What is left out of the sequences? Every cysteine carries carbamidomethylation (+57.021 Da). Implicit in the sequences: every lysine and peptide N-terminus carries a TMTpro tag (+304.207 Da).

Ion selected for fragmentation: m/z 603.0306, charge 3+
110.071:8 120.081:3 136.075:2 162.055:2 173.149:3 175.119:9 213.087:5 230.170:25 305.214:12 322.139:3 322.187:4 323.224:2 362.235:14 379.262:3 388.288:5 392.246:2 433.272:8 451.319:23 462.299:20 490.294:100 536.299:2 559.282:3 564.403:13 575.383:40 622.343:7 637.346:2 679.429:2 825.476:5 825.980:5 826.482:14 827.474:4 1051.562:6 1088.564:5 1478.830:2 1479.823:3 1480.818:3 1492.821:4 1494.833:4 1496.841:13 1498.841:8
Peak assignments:
- y1 +K, 451.319
- y2 +L, 564.403
- y3 +D, 679.429
- b5 2+, 622.343
- imm. F, 120.081
- cleaved tag, 305.214
Candidates:
1) KEDFDLK - leaning, 80%
2) something else - doubtful, 20%
Measured neutral mass: 1806.070 Da

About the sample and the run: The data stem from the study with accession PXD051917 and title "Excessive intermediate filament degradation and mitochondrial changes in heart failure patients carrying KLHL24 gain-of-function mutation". The material is from Homo sapiens. The study asks how a gain-of-function mutation in the ubiquitin ligase adaptor KLHL24 causes heart failure. It compares patient-derived induced pluripotent stem cell cardiomyocytes carrying the mutation with gene-repaired isogenic controls by TMT proteomics, and patient left ventricle tissue with control tissue by label-free proteomics. Proteins were proteolysed with trypsin. Fragmentation: HCD; instrument: Orbitrap Exploris 480.